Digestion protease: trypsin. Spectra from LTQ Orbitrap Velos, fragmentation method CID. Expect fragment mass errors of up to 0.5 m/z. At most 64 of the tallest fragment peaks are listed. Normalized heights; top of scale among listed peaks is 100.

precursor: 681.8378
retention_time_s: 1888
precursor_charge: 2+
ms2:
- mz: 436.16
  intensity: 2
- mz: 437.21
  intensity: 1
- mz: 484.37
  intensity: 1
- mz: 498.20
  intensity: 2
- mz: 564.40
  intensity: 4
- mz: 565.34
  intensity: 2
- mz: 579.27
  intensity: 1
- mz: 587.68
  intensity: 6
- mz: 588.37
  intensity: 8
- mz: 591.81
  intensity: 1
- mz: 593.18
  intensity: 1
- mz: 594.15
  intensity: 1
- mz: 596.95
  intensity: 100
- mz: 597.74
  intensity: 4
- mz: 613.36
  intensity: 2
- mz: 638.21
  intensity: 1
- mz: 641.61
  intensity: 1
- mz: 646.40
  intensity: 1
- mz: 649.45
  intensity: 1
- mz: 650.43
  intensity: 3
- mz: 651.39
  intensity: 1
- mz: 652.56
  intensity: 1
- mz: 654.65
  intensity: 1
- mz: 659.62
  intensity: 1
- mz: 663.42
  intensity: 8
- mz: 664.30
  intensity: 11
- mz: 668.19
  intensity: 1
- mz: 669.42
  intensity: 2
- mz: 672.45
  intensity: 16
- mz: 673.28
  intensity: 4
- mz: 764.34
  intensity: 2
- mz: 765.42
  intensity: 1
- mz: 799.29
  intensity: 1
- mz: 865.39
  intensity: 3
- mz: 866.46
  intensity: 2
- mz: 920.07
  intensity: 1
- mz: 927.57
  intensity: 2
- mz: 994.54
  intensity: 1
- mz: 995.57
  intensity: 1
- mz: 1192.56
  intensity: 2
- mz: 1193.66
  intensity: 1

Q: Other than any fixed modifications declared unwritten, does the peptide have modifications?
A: Yes, it is modified: oxidation on M11.

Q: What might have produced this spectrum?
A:
1) GIPTETSIQNM[Oxidation]R	near certain

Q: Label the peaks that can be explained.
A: {"y3 +NM[Oxidation]R": 436.16, "y4 +Q": 564.40, "y6 +SI": 764.34, "y7 +T": 865.39, "y10++ +PTE": 596.95, "b9": 927.57, "y10-H2O++": 587.68, "precursor-H2O++": 672.45, "y4 13C": 565.34, "y6 13C": 765.42}

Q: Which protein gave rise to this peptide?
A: Uncharacterized protein (JK351_19775, A0A8T5CJA7), residues 186 to 197.